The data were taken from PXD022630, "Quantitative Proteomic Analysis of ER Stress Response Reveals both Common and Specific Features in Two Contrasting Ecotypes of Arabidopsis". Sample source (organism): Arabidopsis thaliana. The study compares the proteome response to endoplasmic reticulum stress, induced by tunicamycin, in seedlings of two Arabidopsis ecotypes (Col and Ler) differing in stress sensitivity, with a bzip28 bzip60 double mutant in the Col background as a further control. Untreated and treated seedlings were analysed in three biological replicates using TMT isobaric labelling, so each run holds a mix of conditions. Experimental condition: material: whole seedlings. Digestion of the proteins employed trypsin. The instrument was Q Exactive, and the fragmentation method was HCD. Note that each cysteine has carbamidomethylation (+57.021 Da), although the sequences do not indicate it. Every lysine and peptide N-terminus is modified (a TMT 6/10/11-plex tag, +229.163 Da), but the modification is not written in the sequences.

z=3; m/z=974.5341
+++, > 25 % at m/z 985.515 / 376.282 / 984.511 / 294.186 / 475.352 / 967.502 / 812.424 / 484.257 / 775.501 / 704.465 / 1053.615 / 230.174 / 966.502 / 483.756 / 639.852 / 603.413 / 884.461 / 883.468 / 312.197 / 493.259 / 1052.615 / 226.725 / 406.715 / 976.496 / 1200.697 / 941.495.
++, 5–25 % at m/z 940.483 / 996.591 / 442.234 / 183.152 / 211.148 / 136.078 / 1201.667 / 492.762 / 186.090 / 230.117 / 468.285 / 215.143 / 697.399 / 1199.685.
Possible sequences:
#1 THTQDATPLTLGQEFGGYATQVK, 0.99
Modifications: only the fixed ones
Formula: C124[13C]8H207N31[15N]2O41
Calculated monoisotopic mass: 2920.5336 Da
Error: +16.0 ppm
Explained intensity: 80%
Backbone bonds with an ion: 12 of 22
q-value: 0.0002
Neutral mass: 2920.580 Da
Identified fragments: 376.282 (y1) | 475.352 (y2) | 603.413 (y3) | 704.465 (y4) | 775.501 (y5) | 1052.615 (y8) | 1199.685 (y9) | 468.285 (b2) | 697.399 (b4) | 812.424 (b5) | 406.715 (b5 2+) | 883.468 (b6) | 442.234 (b6 2+) | 984.511 (b7) | 492.762 (b7 2+) | 966.502 (b7-H2O) | 483.756 (b7-H2O 2+) | 183.152 (int PL-CO) | 186.090 (int GQ) | 211.148 (int PL) | 215.143 (int LT) | 230.117 (int TQ) | 294.186 (int TPL-H2O) | 312.197 (int TPL) | 136.078 (imm(Y)) | 230.174 (cleaved tag) | 484.257 (b7-H2O 2+ iso1) | 884.461 (b6 iso1) | 967.502 (b7-H2O iso1) | 985.515 (b7 iso1)